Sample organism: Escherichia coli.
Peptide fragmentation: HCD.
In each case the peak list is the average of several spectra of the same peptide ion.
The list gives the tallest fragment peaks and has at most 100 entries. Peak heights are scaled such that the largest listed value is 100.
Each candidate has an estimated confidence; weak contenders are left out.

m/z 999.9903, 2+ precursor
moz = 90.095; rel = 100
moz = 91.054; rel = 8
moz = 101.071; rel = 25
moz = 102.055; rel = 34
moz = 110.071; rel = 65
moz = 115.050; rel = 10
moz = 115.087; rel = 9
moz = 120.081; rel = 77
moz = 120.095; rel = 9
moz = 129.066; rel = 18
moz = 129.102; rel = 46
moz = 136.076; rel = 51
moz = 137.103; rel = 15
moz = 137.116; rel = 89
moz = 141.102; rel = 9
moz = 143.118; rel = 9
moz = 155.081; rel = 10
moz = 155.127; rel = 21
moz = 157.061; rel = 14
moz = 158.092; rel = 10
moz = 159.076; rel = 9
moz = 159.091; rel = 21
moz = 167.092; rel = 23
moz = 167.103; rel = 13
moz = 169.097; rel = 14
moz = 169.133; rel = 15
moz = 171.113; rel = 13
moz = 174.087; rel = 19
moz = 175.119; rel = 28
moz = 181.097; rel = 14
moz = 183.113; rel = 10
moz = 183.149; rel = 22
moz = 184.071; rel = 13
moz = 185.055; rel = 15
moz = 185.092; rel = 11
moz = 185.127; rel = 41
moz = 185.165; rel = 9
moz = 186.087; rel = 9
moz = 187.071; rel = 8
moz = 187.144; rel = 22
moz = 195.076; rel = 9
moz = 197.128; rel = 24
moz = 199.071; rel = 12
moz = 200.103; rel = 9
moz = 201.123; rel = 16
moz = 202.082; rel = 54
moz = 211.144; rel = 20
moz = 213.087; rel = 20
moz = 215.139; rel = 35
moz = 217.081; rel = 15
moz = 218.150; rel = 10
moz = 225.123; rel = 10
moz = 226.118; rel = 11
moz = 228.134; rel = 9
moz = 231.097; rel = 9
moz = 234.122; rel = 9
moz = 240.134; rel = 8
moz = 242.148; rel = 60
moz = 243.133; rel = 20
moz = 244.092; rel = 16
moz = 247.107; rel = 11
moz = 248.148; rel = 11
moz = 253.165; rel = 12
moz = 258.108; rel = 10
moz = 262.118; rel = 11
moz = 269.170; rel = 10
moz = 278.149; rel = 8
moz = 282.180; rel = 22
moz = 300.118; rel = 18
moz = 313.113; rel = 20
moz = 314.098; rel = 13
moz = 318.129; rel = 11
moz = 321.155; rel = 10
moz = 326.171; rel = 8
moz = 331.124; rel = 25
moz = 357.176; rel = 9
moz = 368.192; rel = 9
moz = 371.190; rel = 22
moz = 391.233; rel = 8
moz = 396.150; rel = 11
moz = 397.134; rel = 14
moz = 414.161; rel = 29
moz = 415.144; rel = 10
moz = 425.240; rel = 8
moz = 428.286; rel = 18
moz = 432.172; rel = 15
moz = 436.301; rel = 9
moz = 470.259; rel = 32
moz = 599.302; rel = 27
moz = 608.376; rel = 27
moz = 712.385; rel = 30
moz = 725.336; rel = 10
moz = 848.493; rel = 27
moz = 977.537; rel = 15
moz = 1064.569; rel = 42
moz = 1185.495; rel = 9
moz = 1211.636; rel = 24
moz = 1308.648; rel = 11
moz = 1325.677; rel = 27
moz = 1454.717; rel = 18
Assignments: y1 +R(+10.01) at 185.127, y2 +G at 242.148, y3 +E at 371.190, y4 +V at 470.259, y5 +E at 599.302, y6 +L at 712.385, y7 +K(+8.01) at 848.493, y8 +E at 977.537, y9 +S at 1064.569, y10 +F at 1211.636, y11 +N at 1325.677, y12 +E at 1454.717, b2 +NS at 202.082, b3 +E at 331.124, b4 +T at 432.172, y2-17 at 225.123, y11-17 at 1308.648, b2-18 at 184.071, b2-17 at 185.055, b3-18 at 313.113, b3-17 at 314.098, b4-18 at 414.161, b4-17 at 415.144, a2 at 174.087, internal-SET-18 at 300.118, internal-SET at 318.129, internal-LEN at 357.176, immonium E at 102.055, immonium F at 120.081
Best hit: NSETLENFSEK(+8.01)LEVEGR(+10.01) 0.99
Formula: C71[13C]12H133N17[15N]6O33